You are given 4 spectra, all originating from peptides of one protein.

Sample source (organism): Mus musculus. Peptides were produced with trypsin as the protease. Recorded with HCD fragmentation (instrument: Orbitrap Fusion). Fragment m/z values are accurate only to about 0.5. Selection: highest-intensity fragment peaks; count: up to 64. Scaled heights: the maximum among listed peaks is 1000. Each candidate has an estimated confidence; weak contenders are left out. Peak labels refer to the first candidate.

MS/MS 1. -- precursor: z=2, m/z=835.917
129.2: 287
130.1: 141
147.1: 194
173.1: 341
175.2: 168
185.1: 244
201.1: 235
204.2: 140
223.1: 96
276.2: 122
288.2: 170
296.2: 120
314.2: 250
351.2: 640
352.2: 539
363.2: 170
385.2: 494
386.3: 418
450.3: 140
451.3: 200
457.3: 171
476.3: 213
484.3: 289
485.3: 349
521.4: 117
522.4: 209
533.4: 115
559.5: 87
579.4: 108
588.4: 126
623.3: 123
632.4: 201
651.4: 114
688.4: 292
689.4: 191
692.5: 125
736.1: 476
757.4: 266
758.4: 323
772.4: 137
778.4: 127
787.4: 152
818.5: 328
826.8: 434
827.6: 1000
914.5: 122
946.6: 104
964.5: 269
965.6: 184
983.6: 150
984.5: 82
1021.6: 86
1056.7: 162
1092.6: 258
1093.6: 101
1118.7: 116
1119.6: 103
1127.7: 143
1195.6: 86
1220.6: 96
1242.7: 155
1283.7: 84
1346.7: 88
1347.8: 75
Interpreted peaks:
m/z 147.1: y1 +K
m/z 276.2: y2 +E
m/z 363.2: y3 +S
m/z 476.3: y4 +L
m/z 688.4: y6 +PD
m/z 964.5: y8 +EF
m/z 1092.6: y9 +K
m/z 1220.6: y10 +Q
m/z 692.5: y11++ +Y
m/z 736.1: y12++ +S
m/z 201.1: b2 +TV
m/z 288.2: b3 +S
m/z 451.3: b4 +Y
m/z 579.4: b5 +Q
m/z 983.6: b8 +KEF
m/z 1195.6: b10 +PD
m/z 129.2: y1-H2O
m/z 818.5: b7-H2O
m/z 173.1: a2
m/z 826.8: prec-H2O++
m/z 965.6: y8 isotope
m/z 984.5: b8 isotope
m/z 1093.6: y9 isotope
Matches:
- TVSYQKEFPDLSEK - high, 99%

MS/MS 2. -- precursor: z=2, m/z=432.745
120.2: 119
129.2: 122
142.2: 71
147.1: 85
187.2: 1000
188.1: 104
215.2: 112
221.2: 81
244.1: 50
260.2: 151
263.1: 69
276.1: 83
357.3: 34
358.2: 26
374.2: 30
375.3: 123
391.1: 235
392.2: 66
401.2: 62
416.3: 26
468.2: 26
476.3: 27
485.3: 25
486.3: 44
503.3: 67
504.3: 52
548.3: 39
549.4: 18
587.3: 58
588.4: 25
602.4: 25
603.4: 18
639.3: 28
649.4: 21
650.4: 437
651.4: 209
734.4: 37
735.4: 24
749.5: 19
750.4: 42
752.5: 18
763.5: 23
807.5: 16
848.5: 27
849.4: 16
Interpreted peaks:
m/z 147.1: y1 +K
m/z 260.2: y2 +L
m/z 375.3: y3 +D
m/z 503.3: y4 +Q
m/z 650.4: y5 +F
m/z 763.5: y6 +I
m/z 215.2: b2 +TI
m/z 129.2: y1-H2O
m/z 357.3: y3-H2O
m/z 485.3: y4-H2O
m/z 486.3: y4-NH3
m/z 587.3: b5-H2O
m/z 187.2: a2
m/z 120.2: imm. F
m/z 588.4: b5-H2O isotope
m/z 651.4: y5 isotope
Matches:
- TIFQDLK - high, 99%

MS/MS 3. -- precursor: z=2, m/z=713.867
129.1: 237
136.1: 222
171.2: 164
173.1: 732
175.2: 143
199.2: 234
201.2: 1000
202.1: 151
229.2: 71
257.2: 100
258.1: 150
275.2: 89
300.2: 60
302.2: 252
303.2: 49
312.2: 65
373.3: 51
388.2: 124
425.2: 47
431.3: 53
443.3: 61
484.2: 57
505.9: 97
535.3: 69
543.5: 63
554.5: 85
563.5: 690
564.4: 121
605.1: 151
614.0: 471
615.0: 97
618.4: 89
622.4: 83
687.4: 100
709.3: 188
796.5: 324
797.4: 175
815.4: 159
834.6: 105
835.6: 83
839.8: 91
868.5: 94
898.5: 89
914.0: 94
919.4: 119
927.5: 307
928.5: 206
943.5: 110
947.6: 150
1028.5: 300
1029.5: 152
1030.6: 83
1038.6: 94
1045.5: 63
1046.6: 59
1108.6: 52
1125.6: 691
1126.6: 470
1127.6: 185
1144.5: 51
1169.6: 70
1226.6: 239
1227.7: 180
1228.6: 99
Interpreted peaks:
m/z 275.2: y2 +QK
m/z 388.2: y3 +L
m/z 535.3: y4 +F
m/z 622.4: y5 +S
m/z 709.3: y6 +S
m/z 796.5: y7 +S
m/z 927.5: y8 +M
m/z 1028.5: y9 +T
m/z 1125.6: y10 +P
m/z 563.5: y10++
m/z 1226.6: y11 +T
m/z 614.0: y11++
m/z 201.2: b2 +TV
m/z 302.2: b3 +T
m/z 129.1: y1-H2O
m/z 257.2: y2-H2O
m/z 258.1: y2-NH3
m/z 505.9: y9-H2O++
m/z 1108.6: y10-NH3
m/z 173.1: a2
m/z 797.4: y7 isotope
m/z 928.5: y8 isotope
m/z 1029.5: y9 isotope
m/z 1126.6: y10 isotope
m/z 1227.7: y11 isotope
Matches:
- TVTPTMSSSFLQK - high, 99%

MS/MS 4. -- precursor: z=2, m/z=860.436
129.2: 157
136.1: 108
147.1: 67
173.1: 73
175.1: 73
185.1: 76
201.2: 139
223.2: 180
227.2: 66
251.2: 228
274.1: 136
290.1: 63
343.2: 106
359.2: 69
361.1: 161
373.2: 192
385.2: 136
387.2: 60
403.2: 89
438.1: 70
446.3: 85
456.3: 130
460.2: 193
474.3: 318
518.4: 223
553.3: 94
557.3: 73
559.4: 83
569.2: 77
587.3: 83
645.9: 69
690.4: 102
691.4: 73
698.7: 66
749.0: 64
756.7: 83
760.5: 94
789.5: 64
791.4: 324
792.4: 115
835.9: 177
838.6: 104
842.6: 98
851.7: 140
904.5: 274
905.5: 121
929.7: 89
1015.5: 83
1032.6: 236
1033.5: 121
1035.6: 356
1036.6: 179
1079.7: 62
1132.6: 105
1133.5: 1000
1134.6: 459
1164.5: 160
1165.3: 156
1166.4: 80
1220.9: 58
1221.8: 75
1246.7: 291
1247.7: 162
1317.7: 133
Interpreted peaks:
m/z 147.1: y1 +K
m/z 373.2: y3 +PE
m/z 460.2: y4 +S
m/z 690.4: y6 +TE
m/z 791.4: y7 +T
m/z 904.5: y8 +I
m/z 1032.6: y9 +Q
m/z 1133.5: y10 +T
m/z 1246.7: y11 +I
m/z 1317.7: y12 +A
m/z 760.5: y14++ +SD
m/z 201.2: b2 +LS
m/z 403.2: b4 +SD
m/z 474.3: b5 +A
m/z 587.3: b6 +I
m/z 929.7: b9 +TQI
m/z 129.2: y1-H2O
m/z 1015.5: y9-NH3
m/z 385.2: b4-H2O
m/z 456.3: b5-H2O
m/z 569.2: b6-H2O
m/z 173.1: a2
m/z 446.3: a5
m/z 559.4: a6
m/z 851.7: prec-H2O++
m/z 792.4: y7 isotope
m/z 905.5: y8 isotope
m/z 1033.5: y9 isotope
m/z 1134.6: y10 isotope
m/z 1247.7: y11 isotope
Matches:
- LSSDAITQITTESPEK - high, 99%

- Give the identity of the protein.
  Centrosome-associated protein ALMS1 (Alms1, Q8K4E0).